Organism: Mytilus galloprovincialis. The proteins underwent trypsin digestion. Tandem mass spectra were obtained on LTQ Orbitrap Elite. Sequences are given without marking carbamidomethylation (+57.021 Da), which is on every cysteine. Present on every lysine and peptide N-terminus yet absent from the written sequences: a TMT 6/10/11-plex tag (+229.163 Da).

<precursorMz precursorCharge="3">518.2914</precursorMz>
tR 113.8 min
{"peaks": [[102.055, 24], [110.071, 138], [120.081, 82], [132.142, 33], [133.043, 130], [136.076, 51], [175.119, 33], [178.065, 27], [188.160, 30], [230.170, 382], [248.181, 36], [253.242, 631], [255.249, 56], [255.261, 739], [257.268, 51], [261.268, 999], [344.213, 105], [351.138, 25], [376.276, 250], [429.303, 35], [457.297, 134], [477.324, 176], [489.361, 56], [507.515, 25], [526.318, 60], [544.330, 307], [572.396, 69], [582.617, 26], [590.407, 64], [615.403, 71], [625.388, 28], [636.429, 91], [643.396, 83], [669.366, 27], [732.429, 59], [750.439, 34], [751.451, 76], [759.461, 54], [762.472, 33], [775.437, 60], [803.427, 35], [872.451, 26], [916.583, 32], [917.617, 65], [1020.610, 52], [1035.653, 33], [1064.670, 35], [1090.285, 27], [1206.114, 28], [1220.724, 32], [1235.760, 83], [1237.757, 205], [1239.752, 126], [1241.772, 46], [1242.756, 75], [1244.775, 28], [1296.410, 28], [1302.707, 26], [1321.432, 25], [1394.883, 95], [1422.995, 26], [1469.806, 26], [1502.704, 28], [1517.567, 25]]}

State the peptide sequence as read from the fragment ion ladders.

The precursor's neutral mass is 1551.852 Da, given m/z 518.2914 and charge 3+.

y series (read from the C-terminus; start 19.018, water plus a proton):
y1 376.276: +357.258 = K(+229.16)
y2 477.324: +101.048 = T
y3 590.407: +113.083 = L/I
y4 750.439: +160.032 = C(+57.02)
From the last y ion up to MH+: 802.42 = a gap of unknown composition

For the b series, read from the N-terminus and start from a proton (1.007):
b1 344.213: +343.206 = N with the terminal +229.16
b2 457.297: +113.084 = L/I
b3 544.330: +87.033 = S
b4 643.396: +99.066 = V
b5 803.427: +160.031 = C(+57.02)

Answer: the peptide is NISVCCLTK, with calculated mass 1551.852 Da. The ladders do not distinguish L from I.

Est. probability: 99%
Peak annotations: 376.276 y(1), 477.324 y(2), 590.407 y(3), 750.439 y(4), 344.213 b(1), 457.297 b(2), 544.330 b(3), 643.396 b(4), 803.427 b(5), 572.396 y(3)-18, 732.429 y(4)-18, 526.318 b(3)-18, 625.388 b(4)-18, 429.303 a(2), 615.403 a(4), 775.437 a(5), 133.043 immonium C(cam), 230.170 cleaved tag